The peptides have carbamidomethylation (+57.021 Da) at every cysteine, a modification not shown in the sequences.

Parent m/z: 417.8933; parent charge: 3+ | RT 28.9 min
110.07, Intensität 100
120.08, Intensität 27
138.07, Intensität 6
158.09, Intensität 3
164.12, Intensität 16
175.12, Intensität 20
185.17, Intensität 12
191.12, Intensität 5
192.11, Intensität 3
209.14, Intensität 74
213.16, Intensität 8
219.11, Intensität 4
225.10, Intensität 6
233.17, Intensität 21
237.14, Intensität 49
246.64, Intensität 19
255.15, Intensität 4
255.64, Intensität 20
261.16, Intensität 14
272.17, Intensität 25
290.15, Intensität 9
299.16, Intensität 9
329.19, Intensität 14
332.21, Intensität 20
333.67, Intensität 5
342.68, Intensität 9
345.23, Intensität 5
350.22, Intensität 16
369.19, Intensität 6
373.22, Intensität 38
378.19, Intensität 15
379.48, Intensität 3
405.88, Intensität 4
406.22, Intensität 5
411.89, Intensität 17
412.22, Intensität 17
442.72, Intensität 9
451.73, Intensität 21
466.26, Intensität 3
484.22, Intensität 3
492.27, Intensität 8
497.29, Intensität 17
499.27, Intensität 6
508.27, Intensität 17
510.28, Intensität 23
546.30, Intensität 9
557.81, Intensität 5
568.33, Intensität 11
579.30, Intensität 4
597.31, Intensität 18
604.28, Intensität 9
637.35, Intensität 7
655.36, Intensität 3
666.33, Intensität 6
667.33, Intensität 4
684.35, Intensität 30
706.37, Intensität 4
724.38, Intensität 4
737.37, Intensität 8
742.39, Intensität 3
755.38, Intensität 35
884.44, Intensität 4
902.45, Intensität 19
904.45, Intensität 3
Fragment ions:
- y(1), 175.12
- y(2), 272.17
- y(3), 373.22
- y(4), 510.28
- y(4)++, 255.64
- y(5), 597.31
- y(5)++, 299.16
- y(6), 684.35
- y(6)++, 342.68
- y(7), 755.38
- y(7)++, 378.19
- y(8), 902.45
- y(8)++, 451.73
- y(9)++, 508.27
- y(10)++, 557.81
- b(2), 237.14
- b(3), 350.22
- b(4), 497.29
- b(5), 568.33
- b(6), 655.36
- b(7), 742.39
- y(1)-NH3, 158.09
- y(2)-NH3, 255.15
- y(4)-H2O, 492.27
- y(4)-H2O++, 246.64
- y(5)-H2O, 579.30
- y(5)-H2O++, 290.15
- y(6)-H2O, 666.33
- y(6)-H2O++, 333.67
- y(7)-H2O, 737.37
- y(7)-H2O++, 369.19
- y(8)-H2O, 884.44
- y(8)-H2O++, 442.72
- y(9)-H2O++, 499.27
- b(3)-H2O, 332.21
- b(6)-H2O, 637.35
- b(7)-H2O, 724.38
- a(2), 209.14
- precursor-H2O+++, 411.89
- int. VL-CO, 185.17
- int. FA-CO, 191.12
- int. VL, 213.16
- int. FA, 219.11
- int. SH, 225.10
- int. LF-CO, 233.17
- int. LF, 261.16
- immonium H, 110.07
- immonium F, 120.08
- precursor-H2O+++ iso1, 412.22
Peptide: HVLFASSHTPR, probability 0.99
Chemical formula: C56H86N18O15 | Theoretical neutral mass: 1250.6520 Da | Cleavages seen: 10 of 10 | Protein match: Chromosome transmission fidelity protein 18 homolog (CHTF18, Q8WVB6) | Residues: 706-716 | Protein's organism: Homo sapiens

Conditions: The biological source of the sample is Homo sapiens. MS2 fragmentation method: HCD.